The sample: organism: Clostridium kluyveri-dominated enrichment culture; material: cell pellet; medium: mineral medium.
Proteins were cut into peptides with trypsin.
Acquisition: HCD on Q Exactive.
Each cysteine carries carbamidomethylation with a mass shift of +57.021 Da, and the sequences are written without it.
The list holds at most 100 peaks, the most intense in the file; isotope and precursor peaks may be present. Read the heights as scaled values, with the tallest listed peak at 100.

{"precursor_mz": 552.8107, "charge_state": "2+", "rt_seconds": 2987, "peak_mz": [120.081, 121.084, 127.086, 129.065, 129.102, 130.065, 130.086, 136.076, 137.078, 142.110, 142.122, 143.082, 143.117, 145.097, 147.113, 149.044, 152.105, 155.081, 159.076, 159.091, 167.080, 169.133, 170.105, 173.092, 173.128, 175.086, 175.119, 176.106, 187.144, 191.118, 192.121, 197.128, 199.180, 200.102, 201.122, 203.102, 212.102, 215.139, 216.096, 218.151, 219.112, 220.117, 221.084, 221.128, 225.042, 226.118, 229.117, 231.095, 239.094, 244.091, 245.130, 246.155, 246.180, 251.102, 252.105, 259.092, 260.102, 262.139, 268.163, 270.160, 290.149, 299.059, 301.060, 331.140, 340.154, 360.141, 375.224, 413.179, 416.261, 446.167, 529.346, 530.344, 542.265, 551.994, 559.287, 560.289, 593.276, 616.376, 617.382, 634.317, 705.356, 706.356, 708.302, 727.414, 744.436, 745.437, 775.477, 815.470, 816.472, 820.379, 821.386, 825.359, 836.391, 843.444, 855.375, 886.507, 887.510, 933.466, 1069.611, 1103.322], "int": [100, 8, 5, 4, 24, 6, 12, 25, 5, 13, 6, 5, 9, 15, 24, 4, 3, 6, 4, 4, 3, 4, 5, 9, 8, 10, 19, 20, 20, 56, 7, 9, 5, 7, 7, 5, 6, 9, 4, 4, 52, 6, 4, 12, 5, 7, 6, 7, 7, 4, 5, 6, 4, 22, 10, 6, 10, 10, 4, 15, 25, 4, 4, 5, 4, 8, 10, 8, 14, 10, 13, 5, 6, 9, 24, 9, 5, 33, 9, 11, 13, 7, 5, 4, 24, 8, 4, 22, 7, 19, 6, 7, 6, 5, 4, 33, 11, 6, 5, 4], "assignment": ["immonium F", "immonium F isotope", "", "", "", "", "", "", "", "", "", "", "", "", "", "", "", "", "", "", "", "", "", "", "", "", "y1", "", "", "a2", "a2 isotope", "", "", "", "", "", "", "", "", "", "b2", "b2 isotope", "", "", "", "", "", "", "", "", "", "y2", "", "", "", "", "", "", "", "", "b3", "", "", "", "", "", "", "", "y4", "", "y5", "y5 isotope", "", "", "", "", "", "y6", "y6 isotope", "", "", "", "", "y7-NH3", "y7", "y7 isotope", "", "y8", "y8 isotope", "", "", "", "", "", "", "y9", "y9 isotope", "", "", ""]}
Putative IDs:
* AFAAQSIAVAR - 0.99
Molecular formula: C49H81N15O14
Calculated mass: 1103.6087 Da
Error: -1.7 ppm
Measured neutral mass: 1103.607 Da
Termini: one end was not made by the enzyme